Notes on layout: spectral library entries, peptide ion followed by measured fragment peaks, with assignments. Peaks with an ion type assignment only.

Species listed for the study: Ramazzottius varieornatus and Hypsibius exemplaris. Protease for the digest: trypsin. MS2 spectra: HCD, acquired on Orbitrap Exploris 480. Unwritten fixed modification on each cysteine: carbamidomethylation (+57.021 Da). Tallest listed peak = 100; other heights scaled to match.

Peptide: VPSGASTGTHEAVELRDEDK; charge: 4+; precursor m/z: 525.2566
'157.097','33.8'(PS-CO internal) '169.134','20.2'(a2) '171.076','16.2'(ST-H2O internal)
'185.092','19.0'(PS internal) '189.087','6.7'(ST internal) '197.128','13.5'(b2)
'216.098','16.8'(SGA internal) '242.113','9.6'(PSG internal) '262.139','18.2'(y2)
'313.150','7.1'(PSGA internal) '388.200','30.7'(y6++) '447.555','8.2'(y11+++)
'500.241','6.6'(y13+++) '500.491','69.5'(y19++++) '500.578','8.1'(y13+++ isotope)
'500.740','100.0'(y19++++ isotope) '537.773','9.9'(y9++) '562.936','21.7'(y15+++)
'586.618','11.7'(y16+++) '602.296','17.7'(y10++) '605.623','24.1'(y17+++)
'634.632','21.3'(y18+++) '634.967','27.5'(y18+++ isotope) '666.987','11.3'(y19+++)
'670.830','22.2'(y11++) '721.346','7.4'(y12++) '749.861','38.6'(y13++)
'775.389','8.0'(y6) '800.391','27.4'(y14++) '834.891','19.7'(y15-H2O++)
'843.898','46.0'(y15++) '879.420','12.3'(y16++) '898.909','6.4'(y17-H2O++)
'904.436','14.1'(y7) '907.930','19.3'(y17++) '942.433','10.0'(y18-H2O++)
'951.450','25.4'(y18++) '1003.495','6.8'(y8) '1074.549','11.0'(y9)
Assignment confidence: high, 99%

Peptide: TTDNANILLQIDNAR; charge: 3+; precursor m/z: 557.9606
'186.087','5.4'(NA internal) '199.180','5.9'(IL-CO internal) '203.103','8.5'(b2)
'214.155','3.7'(LQ-CO internal) '227.176','6.4'(IL internal) '230.078','4.7'(DN internal)
'242.150','14.5'(LQ internal) '246.156','5.8'(y2) '301.114','4.9'(DNA internal)
'349.682','20.3'(y6-H2O++) '360.199','39.2'(y3) '413.215','3.2'(NANI internal)
'415.157','5.6'(DNAN internal) '432.170','5.0'(b4) '458.198','8.9'(y4-NH3)
'475.226','48.7'(y4) '485.197','4.3'(b5-H2O) '486.183','3.3'(b5-NH3)
'503.210','13.2'(b5) '571.278','4.3'(y5-NH3) '588.310','75.7'(y5)
'600.230','16.3'(b6-NH3) '617.252','26.8'(b6) '698.361','8.8'(y6-H2O)
'699.345','23.1'(y6-NH3) '702.341','4.7'(a7) '712.323','11.1'(b7-H2O)
'713.308','23.4'(b7-NH3) '716.368','100.0'(y6) '730.337','44.6'(b7)
'812.423','3.6'(y7-NH3) '826.398','10.3'(b8-NH3) '829.452','82.8'(y7)
'843.422','11.0'(b8) '942.535','19.6'(y8)
Assignment confidence: high, 99%

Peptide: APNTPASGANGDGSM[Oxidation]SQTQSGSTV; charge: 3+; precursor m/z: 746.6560
'161.092','9.8'(ST-CO internal) '169.097','7.4'(b2) '171.076','21.7'(ST-H2O internal)
'173.055','7.7'(GD internal) '186.088','7.2'(AN internal) '189.087','19.1'(ST internal)
'201.124','19.9'(y2-H2O) '212.103','17.4'(PN internal) '216.097','25.3'(NT internal)
'219.134','100.0'(y2) '230.113','15.2'(QT internal) '270.146','25.3'(TPA internal)
'283.142','13.5'(b3) '295.142','8.4'(PNT-H2O internal) '299.136','9.3'(SQT-H2O internal)
'313.149','18.0'(PNT internal) '317.147','7.3'(SQT internal) '366.179','10.1'(b4-H2O)
'384.189','73.3'(b4) '450.219','14.3'(y5) '481.237','6.4'(b5)
'552.279','23.6'(b6) '679.319','10.6'(y7) '696.328','17.0'(b8)
'767.365','24.0'(b9) '864.383','9.7'(b10-NH3) '881.404','21.6'(b10)
'1053.448','17.8'(b12) '1179.503','18.5'(b14-H2O) '1180.498','20.3'(b14-NH3)
'1344.554','10.7'(b15)
Assignment confidence: high, 99%